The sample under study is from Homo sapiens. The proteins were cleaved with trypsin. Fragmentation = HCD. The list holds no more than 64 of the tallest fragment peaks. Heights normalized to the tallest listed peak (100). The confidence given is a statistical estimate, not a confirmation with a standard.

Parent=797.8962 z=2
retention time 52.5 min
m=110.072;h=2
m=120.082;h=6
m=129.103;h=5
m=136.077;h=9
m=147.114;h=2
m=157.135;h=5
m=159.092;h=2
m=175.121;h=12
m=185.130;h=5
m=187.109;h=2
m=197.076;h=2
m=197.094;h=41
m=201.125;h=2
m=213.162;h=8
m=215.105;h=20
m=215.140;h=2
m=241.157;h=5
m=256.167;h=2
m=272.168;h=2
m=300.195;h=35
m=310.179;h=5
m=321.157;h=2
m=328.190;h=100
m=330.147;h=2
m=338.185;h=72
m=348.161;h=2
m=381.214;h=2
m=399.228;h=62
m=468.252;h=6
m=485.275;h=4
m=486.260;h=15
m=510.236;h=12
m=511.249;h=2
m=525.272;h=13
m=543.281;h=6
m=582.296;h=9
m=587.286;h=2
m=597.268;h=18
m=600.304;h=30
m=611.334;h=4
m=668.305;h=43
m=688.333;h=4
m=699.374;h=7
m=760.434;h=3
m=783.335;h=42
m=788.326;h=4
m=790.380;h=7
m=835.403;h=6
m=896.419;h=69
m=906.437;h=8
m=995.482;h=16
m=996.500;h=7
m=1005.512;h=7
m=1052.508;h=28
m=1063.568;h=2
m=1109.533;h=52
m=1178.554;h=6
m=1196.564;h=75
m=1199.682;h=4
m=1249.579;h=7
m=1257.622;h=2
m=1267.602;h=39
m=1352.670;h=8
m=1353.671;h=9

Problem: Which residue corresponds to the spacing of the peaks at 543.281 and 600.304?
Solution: A gap of 57.023 fits glycine (G), residue mass 57.021.

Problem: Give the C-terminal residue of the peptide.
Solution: Arginine (R).

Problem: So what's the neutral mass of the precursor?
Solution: 1593.778 Da = 2 × (m/z − 1.00728).

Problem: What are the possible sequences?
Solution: (+42.01)-TALASGGVLDASGDYR, probability 99%

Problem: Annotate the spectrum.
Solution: 136.077 Imm-Y | 157.135 internal AL-CO | 175.121 y1 | 185.130 internal AL | 187.109 a2 | 197.094 b2-H2O | 213.162 internal VL | 215.105 b2 | 256.167 internal ALA | 300.195 a3 | 310.179 b3-H2O | 321.157 y2-NH3 | 328.190 b3 | 338.185 y2 | 381.214 b4-H2O | 399.228 b4 | 468.252 b5-H2O | 486.260 b5 | 510.236 y4 | 525.272 b6-H2O | 543.281 b6 | 582.296 b7-H2O | 597.268 y5 | 600.304 b7 | 668.305 y6 | 699.374 b8 | 783.335 y7 | 896.419 y8 | 995.482 y9 | 1052.508 y10 | 1109.533 y11 | 1178.554 y12-H2O | 1196.564 y12 | 1267.602 y13

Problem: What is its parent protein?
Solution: Beta-1,4-glucuronyltransferase 1 (B4GAT1, O43505), residues 65 to 80.

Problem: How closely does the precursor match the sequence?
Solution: Taking 797.8890 as the calculated m/z, the error equals +9.0 ppm.

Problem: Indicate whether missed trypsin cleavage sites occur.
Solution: None were missed.

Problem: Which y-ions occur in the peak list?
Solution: y1, y2, y4, y5, y6, y7, y8, y9, y10, y11, y12 and y13.